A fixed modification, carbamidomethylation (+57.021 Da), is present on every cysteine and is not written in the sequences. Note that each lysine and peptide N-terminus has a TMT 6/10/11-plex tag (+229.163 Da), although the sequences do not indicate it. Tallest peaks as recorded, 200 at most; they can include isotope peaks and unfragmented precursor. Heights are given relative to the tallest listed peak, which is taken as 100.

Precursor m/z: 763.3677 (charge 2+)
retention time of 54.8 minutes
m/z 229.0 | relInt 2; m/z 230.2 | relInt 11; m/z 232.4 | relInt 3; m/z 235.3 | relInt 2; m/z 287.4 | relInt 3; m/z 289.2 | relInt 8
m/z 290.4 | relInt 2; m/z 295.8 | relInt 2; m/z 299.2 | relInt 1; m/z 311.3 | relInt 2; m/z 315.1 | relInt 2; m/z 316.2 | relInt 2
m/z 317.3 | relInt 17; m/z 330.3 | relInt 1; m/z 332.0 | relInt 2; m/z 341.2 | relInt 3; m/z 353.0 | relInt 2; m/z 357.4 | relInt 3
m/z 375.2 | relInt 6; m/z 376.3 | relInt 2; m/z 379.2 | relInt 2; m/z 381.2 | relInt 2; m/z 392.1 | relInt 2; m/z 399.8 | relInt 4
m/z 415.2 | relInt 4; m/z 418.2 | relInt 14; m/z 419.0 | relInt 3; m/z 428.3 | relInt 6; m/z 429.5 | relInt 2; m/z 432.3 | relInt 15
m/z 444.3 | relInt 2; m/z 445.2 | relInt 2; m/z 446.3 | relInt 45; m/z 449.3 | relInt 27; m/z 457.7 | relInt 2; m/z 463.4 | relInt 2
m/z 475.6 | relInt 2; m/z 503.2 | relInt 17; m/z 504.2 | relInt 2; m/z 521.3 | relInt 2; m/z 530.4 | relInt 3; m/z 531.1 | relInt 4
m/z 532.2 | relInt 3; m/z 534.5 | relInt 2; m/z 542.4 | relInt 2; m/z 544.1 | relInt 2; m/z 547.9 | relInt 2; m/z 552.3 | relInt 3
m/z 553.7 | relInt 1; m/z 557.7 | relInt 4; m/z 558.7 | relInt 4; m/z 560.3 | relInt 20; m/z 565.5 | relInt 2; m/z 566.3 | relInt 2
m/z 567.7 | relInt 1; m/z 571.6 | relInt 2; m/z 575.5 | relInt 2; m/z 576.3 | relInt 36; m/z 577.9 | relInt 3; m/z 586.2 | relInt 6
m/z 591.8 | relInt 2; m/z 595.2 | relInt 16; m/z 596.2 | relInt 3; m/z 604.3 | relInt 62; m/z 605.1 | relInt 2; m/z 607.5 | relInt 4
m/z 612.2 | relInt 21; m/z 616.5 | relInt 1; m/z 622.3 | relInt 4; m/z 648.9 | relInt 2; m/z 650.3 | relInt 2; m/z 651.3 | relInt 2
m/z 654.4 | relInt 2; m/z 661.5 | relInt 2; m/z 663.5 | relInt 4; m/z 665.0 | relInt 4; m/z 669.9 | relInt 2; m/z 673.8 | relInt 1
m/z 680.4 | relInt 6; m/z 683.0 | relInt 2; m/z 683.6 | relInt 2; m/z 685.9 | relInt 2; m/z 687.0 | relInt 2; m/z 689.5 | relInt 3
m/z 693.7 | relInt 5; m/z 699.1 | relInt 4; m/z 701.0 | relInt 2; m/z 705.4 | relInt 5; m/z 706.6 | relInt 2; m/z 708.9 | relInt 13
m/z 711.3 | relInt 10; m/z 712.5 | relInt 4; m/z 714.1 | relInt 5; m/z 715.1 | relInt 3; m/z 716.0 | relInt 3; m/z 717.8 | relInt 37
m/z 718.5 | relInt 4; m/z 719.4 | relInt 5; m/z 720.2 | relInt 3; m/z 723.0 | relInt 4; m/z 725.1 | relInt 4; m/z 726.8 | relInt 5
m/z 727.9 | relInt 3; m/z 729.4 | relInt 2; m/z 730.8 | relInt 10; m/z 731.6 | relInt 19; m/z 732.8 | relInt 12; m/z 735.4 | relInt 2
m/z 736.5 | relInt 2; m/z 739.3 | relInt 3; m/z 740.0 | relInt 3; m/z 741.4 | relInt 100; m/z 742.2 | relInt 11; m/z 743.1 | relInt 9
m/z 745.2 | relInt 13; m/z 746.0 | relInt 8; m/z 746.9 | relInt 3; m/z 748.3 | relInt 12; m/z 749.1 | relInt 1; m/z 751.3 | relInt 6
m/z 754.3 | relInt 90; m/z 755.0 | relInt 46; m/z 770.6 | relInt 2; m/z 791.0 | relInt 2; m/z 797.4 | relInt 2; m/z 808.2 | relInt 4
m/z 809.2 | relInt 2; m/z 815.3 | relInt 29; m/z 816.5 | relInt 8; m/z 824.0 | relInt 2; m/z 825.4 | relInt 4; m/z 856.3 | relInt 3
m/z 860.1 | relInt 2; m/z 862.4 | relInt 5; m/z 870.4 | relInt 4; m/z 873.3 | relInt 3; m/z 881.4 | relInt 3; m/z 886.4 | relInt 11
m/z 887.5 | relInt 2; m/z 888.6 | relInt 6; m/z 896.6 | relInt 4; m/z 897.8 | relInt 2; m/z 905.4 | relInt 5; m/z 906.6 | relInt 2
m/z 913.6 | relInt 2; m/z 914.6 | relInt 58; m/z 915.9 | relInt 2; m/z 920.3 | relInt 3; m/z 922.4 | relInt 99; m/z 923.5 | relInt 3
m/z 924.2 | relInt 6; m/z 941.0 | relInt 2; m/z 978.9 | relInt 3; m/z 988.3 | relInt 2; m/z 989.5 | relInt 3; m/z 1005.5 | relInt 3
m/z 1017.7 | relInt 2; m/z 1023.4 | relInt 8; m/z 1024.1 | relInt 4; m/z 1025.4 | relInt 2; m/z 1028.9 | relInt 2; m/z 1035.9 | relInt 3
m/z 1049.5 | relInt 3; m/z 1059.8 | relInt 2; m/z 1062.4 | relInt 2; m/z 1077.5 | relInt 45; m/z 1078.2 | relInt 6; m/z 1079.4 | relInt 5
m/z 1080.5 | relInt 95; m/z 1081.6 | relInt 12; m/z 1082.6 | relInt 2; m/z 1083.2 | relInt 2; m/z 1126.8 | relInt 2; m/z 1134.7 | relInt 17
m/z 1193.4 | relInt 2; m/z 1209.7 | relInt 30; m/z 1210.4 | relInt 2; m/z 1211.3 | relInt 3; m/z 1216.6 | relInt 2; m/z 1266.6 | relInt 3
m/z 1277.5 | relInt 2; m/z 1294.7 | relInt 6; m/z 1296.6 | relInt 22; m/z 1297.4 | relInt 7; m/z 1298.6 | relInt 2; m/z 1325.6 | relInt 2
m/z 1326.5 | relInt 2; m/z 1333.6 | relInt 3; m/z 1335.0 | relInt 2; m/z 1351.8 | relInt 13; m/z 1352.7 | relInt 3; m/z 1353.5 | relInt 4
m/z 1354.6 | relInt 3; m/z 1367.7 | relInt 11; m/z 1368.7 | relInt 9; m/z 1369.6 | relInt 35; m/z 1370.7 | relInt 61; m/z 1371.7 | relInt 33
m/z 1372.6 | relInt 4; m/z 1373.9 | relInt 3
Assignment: SEGTPNVYGCGR
Estimated confidence: very high
Other contenders: -
Modified residues: only the fixed ones; Monoisotopic mass: 1524.7194 Da; Share of listed intensity explained: 49%; Bond coverage: 11 of 11; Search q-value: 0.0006; Source protein: Uncharacterized protein (PAPYR_507, A0ABQ8UTT2); Residues: 70-81; Taxon: Paratrimastix pyriformis; Precursor neutral mass: 1524.721 Da; Order taken from the database: none
Identified fragments:
a1	289.2
b1	317.3
a2	418.2
b2-H2O	428.3
b2-H2O 13C	429.5
y4-NH3	432.3
b2	446.3
y4	449.3
b3	503.2
b3 13C	504.2
a4	576.3
b4-H2O	586.2
y5-NH3	595.2
y5-NH3 13C	596.2
b4	604.3
b4 13C	605.1
y5	612.2
y6	711.3
p-H2O²⁺	754.3
b6	815.3
b6 13C	816.5
y7	825.4
y8-NH3	905.4
y8-NH3 13C	906.6
b7	914.6
y8	922.4
y8 13C	923.5
y9-H2O	1005.5
y9	1023.4
b8	1077.5
y10	1080.5
y10 13C	1081.6
b9	1134.7
y11	1209.7
b10	1294.7
b11-H2O	1333.6
b11	1351.8
b11 13C	1352.7

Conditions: Sampled organism(s): Paratrimastix pyriformis. Conditions of this sample: material: cells; tmt channels: differential centrifugation subcellular fractions (LOPIT). Enzymatic digestion was performed using trypsin. Instrument and fragmentation method: Orbitrap Fusion, CID. The fragment scans are low resolution (about ±0.5 m/z).